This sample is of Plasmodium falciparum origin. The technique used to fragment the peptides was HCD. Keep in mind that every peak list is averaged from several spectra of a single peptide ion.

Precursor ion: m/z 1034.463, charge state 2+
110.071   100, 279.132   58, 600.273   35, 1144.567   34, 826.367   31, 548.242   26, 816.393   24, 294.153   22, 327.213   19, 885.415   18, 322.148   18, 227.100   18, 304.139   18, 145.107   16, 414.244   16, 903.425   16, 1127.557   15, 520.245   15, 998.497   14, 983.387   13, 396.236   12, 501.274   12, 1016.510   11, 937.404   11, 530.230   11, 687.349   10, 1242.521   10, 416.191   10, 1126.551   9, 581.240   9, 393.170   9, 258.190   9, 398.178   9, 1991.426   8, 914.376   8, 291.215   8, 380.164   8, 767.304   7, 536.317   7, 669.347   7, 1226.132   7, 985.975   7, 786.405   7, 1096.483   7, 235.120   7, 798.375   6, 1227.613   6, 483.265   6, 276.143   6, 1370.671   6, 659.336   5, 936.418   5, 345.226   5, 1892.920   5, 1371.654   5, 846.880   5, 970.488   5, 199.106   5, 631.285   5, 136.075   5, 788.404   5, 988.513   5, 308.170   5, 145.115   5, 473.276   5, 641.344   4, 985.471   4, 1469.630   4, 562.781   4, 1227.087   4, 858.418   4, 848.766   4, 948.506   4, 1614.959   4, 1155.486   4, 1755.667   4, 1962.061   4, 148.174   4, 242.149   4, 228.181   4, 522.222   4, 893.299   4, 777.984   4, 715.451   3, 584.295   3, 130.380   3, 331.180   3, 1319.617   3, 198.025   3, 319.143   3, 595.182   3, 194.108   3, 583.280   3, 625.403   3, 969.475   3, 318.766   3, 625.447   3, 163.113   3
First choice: [iTRAQ4plex]-LSS[Phospho]SWESLQPEPSHPY
Confidence: 65%
Also possible: [iTRAQ4plex]-LS[Phospho]SSWESLQPEPSHPY (25%); [iTRAQ4plex]-LSSS[Phospho]WESLQPEPSHPY (5%)
Assigned peaks (top candidate): H immonium = 110.071 | y2 = 279.132 | y5 = 600.273 | b9-H3PO4 = 1144.567 | y7 = 826.367 | int(PEPSH) = 548.242 | b6-H3PO4 = 816.393 | b2-H2O = 327.213 | int(PSH) = 322.148 | int(PE) = 227.100 | int(PSH-H2O) = 304.139 | intact tag = 145.107 | b3-H3PO4 = 414.244 | b7-H3PO4 = 903.425 | b7-H2O = 983.387 | b4-H3PO4 = 501.274 | b8-H3PO4 = 1016.510 | y8-NH3 = 937.404 | b5-H3PO4 = 687.349 | b9 = 1242.521 | y3 = 416.191 | b4-H2O = 581.240 | b1 = 258.190 | y3-H2O = 398.178 | b6 = 914.376 | b5-H2O = 767.304 | p-H3PO4++ isotope = 985.975 | b8-H2O = 1096.483 | int(HP) = 235.120 | b11-H3PO4 = 1370.671 | y8-H2O = 936.418 | b2 = 345.226 | b11-H3PO4 isotope = 1371.654 | int(PE-CO) = 199.106 | Y immonium = 136.075 | p-H3PO4++ = 985.471 | y12 = 1469.630 | int(LQ) = 242.149